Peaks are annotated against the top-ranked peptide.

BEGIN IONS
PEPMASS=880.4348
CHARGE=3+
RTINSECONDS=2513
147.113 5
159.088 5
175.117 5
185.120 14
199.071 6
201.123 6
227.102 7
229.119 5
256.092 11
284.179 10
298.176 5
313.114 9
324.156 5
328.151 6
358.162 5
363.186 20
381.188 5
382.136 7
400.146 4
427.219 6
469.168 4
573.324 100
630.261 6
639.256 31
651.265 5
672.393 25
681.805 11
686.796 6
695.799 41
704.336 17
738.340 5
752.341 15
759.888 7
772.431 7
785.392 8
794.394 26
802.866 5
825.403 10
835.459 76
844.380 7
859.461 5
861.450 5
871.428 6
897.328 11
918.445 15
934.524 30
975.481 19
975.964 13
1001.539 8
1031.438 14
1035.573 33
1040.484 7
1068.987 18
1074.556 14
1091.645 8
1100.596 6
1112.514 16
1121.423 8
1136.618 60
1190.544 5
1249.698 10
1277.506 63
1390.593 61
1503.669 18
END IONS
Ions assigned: 147.11 (y1) | 201.12 (internal-TV) | 227.10 (internal-PE) | 229.12 (internal-DL) | 298.18 (internal-PIS) | 324.16 (internal-PPE) | 363.19 (y3) | 381.19 (b4) | 427.22 (internal-PISE) | 573.32 (y5) | 630.26 (b12-H2O++) | 639.26 (b12++) | 651.27 (internal-PPEPDD) | 672.39 (y6) | 686.80 (b13-H2O++) | 695.80 (b13++) | 704.34 (b7) | 752.34 (b14++) | 802.87 (b15++) | 835.46 (y7) | 844.38 (b16-H2O++) | 934.52 (y8) | 1031.44 (b10) | 1035.57 (y9) | 1136.62 (y10) | 1249.70 (y11) | 1277.51 (b12) | 1390.59 (b13) | 1503.67 (b14)
Candidate: GVSHPPEPDDMDLITTVYVPISEK
Match probability: 99%
Not ruled out: none close
Modified residues: none
Calculated monoisotopic mass: 2638.2836 Da
Error: -0.4 ppm
Matched intensity: 68%
Backbone bonds with an ion: 13 of 23
Order taken from the database: G1-H4, P5-E7, P8-D10, M11-D12, P20-I21, S22-E23

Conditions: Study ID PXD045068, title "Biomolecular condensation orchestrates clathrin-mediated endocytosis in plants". The biological source of the sample is Arabidopsis thaliana. Sample conditions: strain: PSB-D; material: cell suspension culture. Proteolysis: trypsin. Spectrometer: Q Exactive.